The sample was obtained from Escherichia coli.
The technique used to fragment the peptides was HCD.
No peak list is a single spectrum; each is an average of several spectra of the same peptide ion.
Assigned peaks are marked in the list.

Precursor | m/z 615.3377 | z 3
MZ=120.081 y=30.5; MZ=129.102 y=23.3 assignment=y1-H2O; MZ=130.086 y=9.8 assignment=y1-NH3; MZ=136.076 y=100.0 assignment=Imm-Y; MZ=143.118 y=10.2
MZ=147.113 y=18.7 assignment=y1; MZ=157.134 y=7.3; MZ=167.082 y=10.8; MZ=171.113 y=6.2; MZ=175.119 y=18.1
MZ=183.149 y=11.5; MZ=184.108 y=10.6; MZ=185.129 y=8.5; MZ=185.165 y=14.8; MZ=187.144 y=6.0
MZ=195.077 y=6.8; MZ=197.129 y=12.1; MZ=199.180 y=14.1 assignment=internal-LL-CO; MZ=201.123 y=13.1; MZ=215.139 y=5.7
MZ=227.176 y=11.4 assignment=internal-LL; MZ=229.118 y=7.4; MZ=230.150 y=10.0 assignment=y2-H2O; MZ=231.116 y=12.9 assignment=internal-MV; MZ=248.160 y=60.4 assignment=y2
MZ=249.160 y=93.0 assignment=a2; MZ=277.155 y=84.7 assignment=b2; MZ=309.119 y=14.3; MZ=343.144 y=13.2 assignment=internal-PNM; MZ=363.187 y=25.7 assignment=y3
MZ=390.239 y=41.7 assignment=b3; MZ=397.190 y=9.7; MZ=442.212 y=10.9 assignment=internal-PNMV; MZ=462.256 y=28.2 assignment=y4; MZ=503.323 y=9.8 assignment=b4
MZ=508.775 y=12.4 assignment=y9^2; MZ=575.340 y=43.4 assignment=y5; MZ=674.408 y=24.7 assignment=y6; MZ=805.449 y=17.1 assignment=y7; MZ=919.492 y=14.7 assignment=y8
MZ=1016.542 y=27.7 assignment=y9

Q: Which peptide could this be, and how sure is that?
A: YLLLPNNPNMVIVDTK 99%

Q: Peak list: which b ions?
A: b2, b3 and b4.